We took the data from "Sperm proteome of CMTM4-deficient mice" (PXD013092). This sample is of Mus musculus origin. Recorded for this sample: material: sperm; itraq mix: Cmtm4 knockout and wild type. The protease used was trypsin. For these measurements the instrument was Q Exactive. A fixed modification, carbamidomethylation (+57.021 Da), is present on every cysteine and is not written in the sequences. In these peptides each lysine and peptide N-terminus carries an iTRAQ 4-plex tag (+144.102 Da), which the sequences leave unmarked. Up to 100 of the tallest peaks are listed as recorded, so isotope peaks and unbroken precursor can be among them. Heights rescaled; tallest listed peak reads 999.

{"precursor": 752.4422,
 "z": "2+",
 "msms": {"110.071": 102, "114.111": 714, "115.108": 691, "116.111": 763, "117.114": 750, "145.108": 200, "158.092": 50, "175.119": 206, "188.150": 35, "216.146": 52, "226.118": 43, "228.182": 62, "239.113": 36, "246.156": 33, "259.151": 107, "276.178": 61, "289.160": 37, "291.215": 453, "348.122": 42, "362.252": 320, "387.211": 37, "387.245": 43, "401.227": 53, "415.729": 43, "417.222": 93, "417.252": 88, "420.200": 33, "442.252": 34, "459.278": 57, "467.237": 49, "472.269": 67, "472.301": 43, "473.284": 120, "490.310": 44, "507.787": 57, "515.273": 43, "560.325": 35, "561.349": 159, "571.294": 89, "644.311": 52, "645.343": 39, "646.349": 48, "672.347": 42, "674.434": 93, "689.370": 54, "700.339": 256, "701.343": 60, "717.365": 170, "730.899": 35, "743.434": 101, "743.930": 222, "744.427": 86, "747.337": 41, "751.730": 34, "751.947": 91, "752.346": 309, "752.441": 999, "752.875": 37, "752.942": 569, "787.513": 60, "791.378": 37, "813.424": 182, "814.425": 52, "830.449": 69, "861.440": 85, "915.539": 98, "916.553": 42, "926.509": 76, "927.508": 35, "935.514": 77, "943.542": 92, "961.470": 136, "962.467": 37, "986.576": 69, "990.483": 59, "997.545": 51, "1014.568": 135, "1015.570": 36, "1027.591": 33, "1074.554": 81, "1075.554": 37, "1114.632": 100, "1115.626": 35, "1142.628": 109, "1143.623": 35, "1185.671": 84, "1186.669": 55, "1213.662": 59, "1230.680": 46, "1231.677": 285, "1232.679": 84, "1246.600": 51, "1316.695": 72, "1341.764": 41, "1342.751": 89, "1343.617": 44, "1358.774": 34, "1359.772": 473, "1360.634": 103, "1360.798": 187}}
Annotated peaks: y1 = 291.22, y2 = 362.25, y3 = 490.31, y4 = 561.35, y5 = 674.43, y6 = 787.51, b1 = 216.15, b3 = 459.28, b5 = 717.37, b6 = 830.45, b6++ = 415.73, b7 = 943.54, b7++ = 472.27, b8 = 1014.57, b8++ = 507.79, b9 = 1142.63, b10 = 1213.66, y3-H2O = 472.30, y3-NH3 = 473.28, y8-H2O = 1027.59, b3-NH3 = 442.25, b4-NH3 = 571.29, b5-NH3 = 700.34, b6-NH3 = 813.42, b7-NH3 = 926.51, b8-NH3 = 997.55, a1 = 188.15, a5 = 689.37, a7 = 915.54, a8 = 986.58, a9 = 1114.63, a10 = 1185.67, precursor-H2O++ = 743.43, precursor-NH3++ = 743.93, precursor++ = 752.44, intact tag = 145.11, reporter = 114.11, reporter = 115.11, reporter = 116.11, reporter = 117.11, b5-NH3 isotope = 701.34, precursor-NH3++ isotope = 744.43, precursor++ isotope = 752.94, b6-NH3 isotope = 814.43, b7-NH3 isotope = 927.51, b8 isotope = 1015.57, a9 isotope = 1115.63, b9 isotope = 1143.62, a10 isotope = 1186.67
Ranking:
1. ASREEILAQAK, near certain
Modifications: only the fixed ones
Molecular formula: C59[13C]6H114N18[15N]2O20
Theoretical neutral mass: 1502.8660 Da
Error: +2.5 ppm
Cleavages seen: 8 of 10
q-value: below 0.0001
Residues the ladder does not order: S2-R3